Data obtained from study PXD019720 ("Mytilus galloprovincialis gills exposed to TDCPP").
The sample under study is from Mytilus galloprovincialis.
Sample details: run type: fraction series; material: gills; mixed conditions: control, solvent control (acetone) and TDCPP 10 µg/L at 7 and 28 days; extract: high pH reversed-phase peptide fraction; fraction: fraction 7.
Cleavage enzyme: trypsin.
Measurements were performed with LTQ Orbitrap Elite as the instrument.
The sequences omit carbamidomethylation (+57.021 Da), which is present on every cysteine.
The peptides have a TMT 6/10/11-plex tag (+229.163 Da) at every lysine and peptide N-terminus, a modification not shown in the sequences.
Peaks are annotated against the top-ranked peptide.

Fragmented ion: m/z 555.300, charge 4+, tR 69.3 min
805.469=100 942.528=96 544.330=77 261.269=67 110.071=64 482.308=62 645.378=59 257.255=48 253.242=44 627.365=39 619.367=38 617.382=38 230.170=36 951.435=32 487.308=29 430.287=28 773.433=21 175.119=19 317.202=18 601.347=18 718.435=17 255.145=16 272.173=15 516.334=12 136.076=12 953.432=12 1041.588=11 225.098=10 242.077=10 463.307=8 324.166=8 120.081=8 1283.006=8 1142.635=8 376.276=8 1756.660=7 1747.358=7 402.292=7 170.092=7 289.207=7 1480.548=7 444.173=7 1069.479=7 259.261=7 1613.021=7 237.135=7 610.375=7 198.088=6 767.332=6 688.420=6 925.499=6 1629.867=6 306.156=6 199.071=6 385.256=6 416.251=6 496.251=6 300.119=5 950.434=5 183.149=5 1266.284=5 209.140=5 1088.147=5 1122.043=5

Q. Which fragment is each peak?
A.
* 110.071 = immonium H
* 175.119 = y1
* 209.140 = int VH-CO
* 225.098 = int HS
* 230.170 = tag ion
* 237.135 = int VH
* 255.145 = y2-NH3
* 272.173 = y2
* 289.207 = a1
* 306.156 = int VHS-H2O
* 317.202 = b1
* 324.166 = int VHS
* 385.256 = y3
* 402.292 = a2
* 430.287 = b2
* 482.308 = y4
* 487.308 = b3
* 516.334 = a4
* 544.330 = b4
* 617.382 = a5
* 619.367 = y5
* 627.365 = b5-H2O
* 645.378 = b5
* 718.435 = y6
* 773.433 = b7
* 805.469 = y7
* 925.499 = y8-NH3
* 942.528 = y8
* 1041.588 = y9
* 1142.635 = y10

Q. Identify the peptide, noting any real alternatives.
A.
1. SLGGTAGSDTTVHSVHPLPR (99%)